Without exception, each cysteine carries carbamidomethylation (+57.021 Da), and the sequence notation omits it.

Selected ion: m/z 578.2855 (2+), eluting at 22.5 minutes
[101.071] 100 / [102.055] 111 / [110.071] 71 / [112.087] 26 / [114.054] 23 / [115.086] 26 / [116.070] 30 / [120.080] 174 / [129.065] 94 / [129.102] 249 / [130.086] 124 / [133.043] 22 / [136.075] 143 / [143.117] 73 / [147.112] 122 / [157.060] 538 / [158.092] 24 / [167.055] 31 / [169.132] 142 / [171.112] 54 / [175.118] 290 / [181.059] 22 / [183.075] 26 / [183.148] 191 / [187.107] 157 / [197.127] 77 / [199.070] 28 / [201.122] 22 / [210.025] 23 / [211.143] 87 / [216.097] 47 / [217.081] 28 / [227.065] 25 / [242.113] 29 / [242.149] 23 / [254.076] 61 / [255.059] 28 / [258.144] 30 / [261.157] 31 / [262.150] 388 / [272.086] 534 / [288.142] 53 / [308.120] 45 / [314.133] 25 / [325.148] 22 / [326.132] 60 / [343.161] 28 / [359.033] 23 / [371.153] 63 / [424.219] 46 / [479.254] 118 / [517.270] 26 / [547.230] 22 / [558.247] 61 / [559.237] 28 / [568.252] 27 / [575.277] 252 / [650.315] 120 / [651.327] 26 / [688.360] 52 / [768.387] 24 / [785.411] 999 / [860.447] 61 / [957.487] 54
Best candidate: (ac)-NDVPLPTDSR, very high, 99%
Modifications: acetylation on the N-terminus; Monoisotopic mass: 1154.5568 Da; Precursor mass error: -0.3 ppm; Bonds covered: 7 of 9; Protein: Junctional adhesion molecule C (JAM3, Q9BX67); Protein positions: 176-185; Taxon: Homo sapiens; Measured neutral mass: 1154.556 Da
Annotation:
[101.071] 100 "?" / [102.055] 111 "?" / [110.071] 71 "?" / [112.087] 26 "imm R-NH3" / [114.054] 23 "?" / [115.086] 26 "?" / [116.070] 30 "?" / [120.080] 174 "?" / [129.065] 94 "a1" / [129.102] 249 "?" / [130.086] 124 "?" / [133.043] 22 "?" / [136.075] 143 "?" / [143.117] 73 "?" / [147.112] 122 "?" / [157.060] 538 "b1" / [158.092] 24 "y1-NH3" / [167.055] 31 "?" / [169.132] 142 "int VP-CO" / [171.112] 54 "?" / [175.118] 290 "y1" / [181.059] 22 "?" / [183.075] 26 "?" / [183.148] 191 "int PL-CO" / [187.107] 157 "?" / [197.127] 77 "int VP" / [199.070] 28 "int TD-H2O" / [201.122] 22 "?" / [210.025] 23 "?" / [211.143] 87 "int PL" / [216.097] 47 "?" / [217.081] 28 "int TD" / [227.065] 25 "?" / [242.113] 29 "?" / [242.149] 23 "?" / [254.076] 61 "b2-H2O" / [255.059] 28 "b2-NH3" / [258.144] 30 "?" / [261.157] 31 "?" / [262.150] 388 "y2" / [272.086] 534 "b2" / [288.142] 53 "y5++" / [308.120] 45 "?" / [314.133] 25 "int PTD" / [325.148] 22 "?" / [326.132] 60 "?" / [343.161] 28 "a3" / [359.033] 23 "?" / [371.153] 63 "b3" / [424.219] 46 "?" / [479.254] 118 "?" / [517.270] 26 "?" / [547.230] 22 "?" / [558.247] 61 "y5-NH3" / [559.237] 28 "?" / [568.252] 27 "?" / [575.277] 252 "y5" / [650.315] 120 "?" / [651.327] 26 "?" / [688.360] 52 "y6" / [768.387] 24 "y7-NH3" / [785.411] 999 "y7" / [860.447] 61 "?" / [957.487] 54 "?"

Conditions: The material is from Homo sapiens. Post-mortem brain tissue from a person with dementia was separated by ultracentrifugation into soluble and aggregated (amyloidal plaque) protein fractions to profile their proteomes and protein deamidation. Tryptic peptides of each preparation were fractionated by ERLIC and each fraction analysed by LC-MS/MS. Sample details: run type: fraction series; material: post-mortem brain tissue; clinical group: dementia; fraction: ERLIC fraction 17. The peptides result from digestion with trypsin. Fragmentation mode: HCD.